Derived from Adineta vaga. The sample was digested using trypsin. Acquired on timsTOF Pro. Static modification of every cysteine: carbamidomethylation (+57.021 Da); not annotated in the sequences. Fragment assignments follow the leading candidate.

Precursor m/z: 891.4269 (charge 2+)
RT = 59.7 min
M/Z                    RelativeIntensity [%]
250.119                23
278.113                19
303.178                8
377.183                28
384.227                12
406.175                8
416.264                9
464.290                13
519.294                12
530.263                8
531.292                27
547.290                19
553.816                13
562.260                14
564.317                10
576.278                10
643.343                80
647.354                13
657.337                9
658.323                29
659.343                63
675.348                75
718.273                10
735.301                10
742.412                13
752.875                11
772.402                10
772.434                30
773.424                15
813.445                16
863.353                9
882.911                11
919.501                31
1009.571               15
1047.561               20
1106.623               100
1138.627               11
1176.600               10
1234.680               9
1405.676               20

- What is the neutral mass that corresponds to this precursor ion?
  Mass (neutral) 1780.839 Da, computed as (m/z − 1.00728) × 2.

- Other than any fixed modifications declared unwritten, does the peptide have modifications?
  None.

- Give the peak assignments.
  250.119 (a2), 278.113 (b2), 303.178 (y2), 377.183 (b3), 718.273 (b6-NH3), 735.301 (b6), 752.875 (y12++), 772.434 (y6), 863.353 (b7), 882.911 (p-NH3++), 919.501 (y7), 1047.561 (y8), 1176.600 (y9), 1405.676 (y11)

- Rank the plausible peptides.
  NYVNDEQFVRDVQR
Confidence: confident
Looks chimeric with: VGINYQPPVAVPGGDVAK [z=2] - 643.343 (y7), 742.412 (y8), 813.445 (y9), 1106.623 (y12), 1138.627 (b11), 1234.680 (y13)